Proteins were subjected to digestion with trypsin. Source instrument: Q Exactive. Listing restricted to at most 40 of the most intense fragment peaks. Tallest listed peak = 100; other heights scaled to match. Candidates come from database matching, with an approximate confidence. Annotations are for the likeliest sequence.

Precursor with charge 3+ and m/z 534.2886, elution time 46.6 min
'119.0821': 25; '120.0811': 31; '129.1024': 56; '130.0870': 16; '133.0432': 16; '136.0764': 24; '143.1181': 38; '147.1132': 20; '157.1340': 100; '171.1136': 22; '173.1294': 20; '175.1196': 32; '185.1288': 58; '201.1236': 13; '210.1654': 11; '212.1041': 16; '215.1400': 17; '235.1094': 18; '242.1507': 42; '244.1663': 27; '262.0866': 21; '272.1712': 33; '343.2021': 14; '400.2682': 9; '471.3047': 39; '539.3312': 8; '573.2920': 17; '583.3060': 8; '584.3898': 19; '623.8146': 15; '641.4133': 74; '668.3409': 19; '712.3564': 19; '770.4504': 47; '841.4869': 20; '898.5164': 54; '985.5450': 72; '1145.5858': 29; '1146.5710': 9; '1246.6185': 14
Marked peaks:
147.1132  y1
244.1663  y2
400.2682  y3
471.3047  y4
584.3898  y5
641.4133  y6
770.4504  y7
841.4869  y8
898.5164  y9
985.5450  y10
1145.5858  y11
573.2920  y11++
1246.6185  y12
623.8146  y12++
185.1288  b2
242.1507  b3
129.1024  y1-H2O
130.0870  y1-NH3
157.1340  a2
143.1181  internal GL-CO
171.1136  internal GL
215.1400  internal LT
262.0866  internal TC(cam)
133.0432  immonium C(cam)
Best candidate: LAGLTC(cam)SGAEGLARPK
Conf.: 0.99
Formula: C67H117N21O22S
Calculated mass: 1599.8403 Da
Precursor error: +2.3 ppm
Explained intensity: 74%
Bond coverage: 14 of 15
Residues the ladder does not order: L1-A2